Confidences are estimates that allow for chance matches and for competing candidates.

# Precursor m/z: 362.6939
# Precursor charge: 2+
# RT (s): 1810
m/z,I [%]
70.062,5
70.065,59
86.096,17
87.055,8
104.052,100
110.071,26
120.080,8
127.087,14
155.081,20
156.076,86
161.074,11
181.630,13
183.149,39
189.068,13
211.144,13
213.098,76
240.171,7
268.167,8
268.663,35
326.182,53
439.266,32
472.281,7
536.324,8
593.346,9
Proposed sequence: MGPILGH, almost certain, 99%
Modifications: none
Chemical formula: C32H53N9O8S
Calculated monoisotopic mass: 723.3738 Da
Matched intensity: 93%
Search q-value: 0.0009
Organism: Arabidopsis thaliana
Observed mass: 723.373 Da
Termini: one end was not made by the enzyme
Interpreted peaks:
  70.065 imm. P
  86.096 imm. L/I
  104.052 imm. M
  110.071 imm. H
  127.087 int. GP-28
  155.081 int. GP
  156.076 y1
  161.074 a2
  183.149 int. PI-28
  189.068 b2
  211.144 int. PI
  213.098 y2
  268.167 int. GPI
  268.663 y5^2
  326.182 y3
  439.266 y4
  536.324 y5
  593.346 y6

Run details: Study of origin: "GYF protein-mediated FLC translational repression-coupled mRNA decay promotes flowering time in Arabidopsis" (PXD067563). The origin of the sample is Arabidopsis thaliana. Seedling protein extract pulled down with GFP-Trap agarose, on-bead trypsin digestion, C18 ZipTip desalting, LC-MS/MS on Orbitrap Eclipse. Sample details: material: seedlings; time: 1 week old; genotype: wild type; treatment: GFP-Trap pull-down; extract: GFP-Trap immunoprecipitate, on-bead digest. The proteins underwent trypsin digestion. Mass spectrometer Orbitrap Eclipse, fragmentation HCD.